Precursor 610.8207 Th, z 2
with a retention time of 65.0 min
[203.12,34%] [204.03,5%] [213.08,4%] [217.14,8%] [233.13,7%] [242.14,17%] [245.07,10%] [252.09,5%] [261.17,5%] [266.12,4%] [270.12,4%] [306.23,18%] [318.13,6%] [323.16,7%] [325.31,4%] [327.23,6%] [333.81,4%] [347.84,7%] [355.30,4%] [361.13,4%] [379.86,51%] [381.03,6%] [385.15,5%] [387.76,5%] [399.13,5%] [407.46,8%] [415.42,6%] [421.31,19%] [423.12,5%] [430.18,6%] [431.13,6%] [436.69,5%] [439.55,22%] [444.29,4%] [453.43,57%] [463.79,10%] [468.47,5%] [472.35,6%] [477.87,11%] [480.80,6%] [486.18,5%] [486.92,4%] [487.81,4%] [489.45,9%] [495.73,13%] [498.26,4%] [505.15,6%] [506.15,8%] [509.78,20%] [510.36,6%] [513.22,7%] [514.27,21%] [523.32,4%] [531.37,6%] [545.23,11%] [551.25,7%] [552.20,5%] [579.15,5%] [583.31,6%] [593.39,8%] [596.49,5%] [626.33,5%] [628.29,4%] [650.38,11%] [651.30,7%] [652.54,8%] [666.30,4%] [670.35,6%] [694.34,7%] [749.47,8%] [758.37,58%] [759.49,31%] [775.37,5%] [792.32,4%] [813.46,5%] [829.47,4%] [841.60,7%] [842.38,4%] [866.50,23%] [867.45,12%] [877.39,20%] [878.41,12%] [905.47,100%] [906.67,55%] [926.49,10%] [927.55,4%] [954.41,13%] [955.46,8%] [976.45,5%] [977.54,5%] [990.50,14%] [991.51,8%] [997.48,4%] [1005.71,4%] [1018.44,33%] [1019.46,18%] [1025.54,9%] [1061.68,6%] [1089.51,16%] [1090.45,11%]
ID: LRDEPM(ox)FLAL, confident, 99%
Monoisotopic mass: 1219.6271 Da; Precursor error: -0.2 ppm; Matched intensity: 49%; Bond coverage: 8 of 9; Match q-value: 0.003; Residues the ladder does not order: L1-R2
Fragment matches: 203.12 (y2); 242.14 (a2); 252.09 (b2-H2O); 270.12 (b2); 306.23 (b5++); 379.86 (b6++); 385.15 (b3); 453.43 (b7++); 486.18 (a4); 509.78 (b8++); 514.27 (b4); 545.23 (b9++ or y9-H2O++); 583.31 (a5); 593.39 (b5-H2O); 758.37 (b6); 759.49 (b6 M+1); 877.39 (a7); 905.47 (b7); 990.50 (a8); 1018.44 (b8); 1019.46 (b8 M+1); 1089.51 (b9); 1090.45 (b9 M+1)

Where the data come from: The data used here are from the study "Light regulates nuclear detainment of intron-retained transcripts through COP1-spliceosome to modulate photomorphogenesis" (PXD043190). organism=Arabidopsis thaliana. For digestion, trypsin was used. Spectra were recorded on Orbitrap Fusion using HCD fragmentation. Expect fragment mass errors of up to 0.5 m/z.